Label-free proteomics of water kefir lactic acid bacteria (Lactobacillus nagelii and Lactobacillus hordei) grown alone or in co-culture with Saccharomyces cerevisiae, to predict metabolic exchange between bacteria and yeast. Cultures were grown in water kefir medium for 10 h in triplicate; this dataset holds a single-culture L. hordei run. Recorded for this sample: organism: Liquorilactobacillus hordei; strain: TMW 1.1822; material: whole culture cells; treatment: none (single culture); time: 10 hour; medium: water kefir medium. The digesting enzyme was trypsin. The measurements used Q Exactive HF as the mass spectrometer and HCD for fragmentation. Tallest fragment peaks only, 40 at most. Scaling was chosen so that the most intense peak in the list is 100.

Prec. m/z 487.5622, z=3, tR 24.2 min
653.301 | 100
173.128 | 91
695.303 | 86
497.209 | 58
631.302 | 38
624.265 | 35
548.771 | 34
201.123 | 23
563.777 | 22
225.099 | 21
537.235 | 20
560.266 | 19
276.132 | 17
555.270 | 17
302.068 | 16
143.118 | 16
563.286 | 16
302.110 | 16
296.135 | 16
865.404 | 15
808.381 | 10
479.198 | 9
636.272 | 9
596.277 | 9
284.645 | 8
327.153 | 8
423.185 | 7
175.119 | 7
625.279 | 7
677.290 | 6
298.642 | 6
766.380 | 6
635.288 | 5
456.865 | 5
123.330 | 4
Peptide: SHASNVGIASNM[Oxidation]EK
Confidence: high, 99%
Other possibilities: n/a
Calculated monoisotopic mass: 1459.6725 Da; Bond coverage: 9 of 13; Species: Liquorilactobacillus hordei; Neutral mass: 1459.665 Da; Order not shown by the fragments: S1-H2, S4-N5, M12-K14
Interpreted peaks: b2+ = 225.099; b3+ = 296.135; b6++ = 298.642; b7++ = 327.153; y3+ = 423.185; b5-H2O+ = 479.198; b5+ = 497.209; y4+ = 537.235; y5-CH4SO+ = 560.266; b6+ = 596.277; y5+ = 624.265; y6-CH4SO+ = 631.302; b7-H2O+ = 635.288; b7-NH3+ = 636.272; b7+ = 653.301; y6-H2O+ = 677.290; y6+ = 695.303; b8+ = 766.380; y7+ = 808.381; y8+ = 865.404